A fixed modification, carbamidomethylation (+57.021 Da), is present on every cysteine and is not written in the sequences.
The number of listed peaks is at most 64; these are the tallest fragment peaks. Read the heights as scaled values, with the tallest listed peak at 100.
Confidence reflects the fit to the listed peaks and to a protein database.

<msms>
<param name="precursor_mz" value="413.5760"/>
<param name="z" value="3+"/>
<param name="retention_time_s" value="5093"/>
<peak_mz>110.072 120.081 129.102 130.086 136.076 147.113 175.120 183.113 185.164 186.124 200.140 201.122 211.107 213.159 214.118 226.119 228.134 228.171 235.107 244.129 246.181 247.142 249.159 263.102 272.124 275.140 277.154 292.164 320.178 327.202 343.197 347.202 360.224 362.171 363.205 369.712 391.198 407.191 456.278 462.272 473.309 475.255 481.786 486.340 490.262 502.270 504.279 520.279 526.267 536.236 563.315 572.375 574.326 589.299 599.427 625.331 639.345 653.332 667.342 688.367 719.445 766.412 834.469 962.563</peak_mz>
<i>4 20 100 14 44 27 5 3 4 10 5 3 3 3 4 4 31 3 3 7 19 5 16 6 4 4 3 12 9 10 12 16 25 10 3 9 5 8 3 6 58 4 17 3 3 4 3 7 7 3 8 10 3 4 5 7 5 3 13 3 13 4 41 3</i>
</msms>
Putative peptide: LYKDFVLNVK (prob. 0.99)
Mods: none | Calculated monoisotopic mass: 1237.7071 Da | Explained intensity: 84% | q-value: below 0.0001 | Source protein: Metabotropic glutamate receptor 2 (Grm2, Q14BI2) | Residues: 418-427 | Organism: Mus musculus | Precursor neutral mass: 1237.706 Da | Residues the ladder does not order: none
What each peak is: immonium F = 120.081 | y(1)-18 = 129.102 | y(1)-17 = 130.086 | immonium Y = 136.076 | y(1) = 147.113 | int(VL-28) = 185.164 | int(NV-28) = 186.124 | int(LN-28) = 200.140 | int(VL) = 213.159 | int(NV) = 214.118 | int(LN) = 228.134 | y(2)-18 = 228.171 | int(DF-28) = 235.107 | int(KD) = 244.129 | y(2) = 246.181 | int(FV) = 247.142 | a(2) = 249.159 | int(DF) = 263.102 | b(2) = 277.154 | int(YK) = 292.164 | int(VLN) = 327.202 | y(3)-17 = 343.197 | y(3) = 360.224 | int(DFV) = 362.171 | int(KDF) = 391.198 | int(YKD) = 407.191 | y(4)-17 = 456.278 | y(4) = 473.309 | int(DFVL) = 475.255 | y(8)^2 = 481.786 | int(KDFV) = 490.262 | b(4)-18 = 502.270 | b(4) = 520.279 | y(9)^2 = 563.315 | y(5) = 572.375 | a(5) = 639.345 | b(5) = 667.342 | y(6) = 719.445 | b(6) = 766.412 | y(7) = 834.469 | y(8) = 962.563

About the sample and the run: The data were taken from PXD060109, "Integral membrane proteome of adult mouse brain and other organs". The origin of the sample is Mus musculus. Experimental condition: genotype: wild type; material: forebrain; extract: integral membrane fraction (carbonate-extracted); time: adult. Peptides were generated by digestion with trypsin.